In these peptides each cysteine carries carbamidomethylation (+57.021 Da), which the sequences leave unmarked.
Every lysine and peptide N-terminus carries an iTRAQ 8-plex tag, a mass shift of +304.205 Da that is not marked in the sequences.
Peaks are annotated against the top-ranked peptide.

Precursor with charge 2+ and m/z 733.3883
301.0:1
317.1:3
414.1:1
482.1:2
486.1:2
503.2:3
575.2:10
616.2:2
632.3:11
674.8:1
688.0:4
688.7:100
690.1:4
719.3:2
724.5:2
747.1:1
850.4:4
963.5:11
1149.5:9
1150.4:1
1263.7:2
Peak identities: 317.1 -> y3 +NLA; 503.2 -> y4 +W; 719.3 -> b4; 850.4 -> b5 +M; 963.5 -> b6 +L; 1149.5 -> b7 +W; 486.1 -> y4-NH3; 724.5 -> prec-H2O++; 1150.4 -> b7 isotope
Hits:
* DGEIMLWNLA [99%]
Modified residues: only the fixed ones
Formula: C59[13C]7H104N15[15N]O19S
Precursor mass error: +2.1 ppm
Backbone bonds with an ion: 4 of 9
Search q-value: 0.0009
Source protein: Small ribosomal subunit protein RACK1 (ASC1, P38011)
Observed mass: 1464.762 Da

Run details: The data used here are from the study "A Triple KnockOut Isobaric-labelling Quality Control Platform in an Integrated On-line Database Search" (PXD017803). Sample source (organism): Saccharomyces cerevisiae. The study presents a quality control platform for isobaric-tag (TMTpro) quantification built on a Triple Knock-Out yeast digest standard, in which knockout channels reveal ratio compression from ion interference. Labelled standard digests are acquired with different acquisition methods to compare interference and instrument performance. Enzyme used for proteolysis: trypsin. The method of fragmentation was CID. Fragment masses are of low resolution, good to about 0.5 m/z.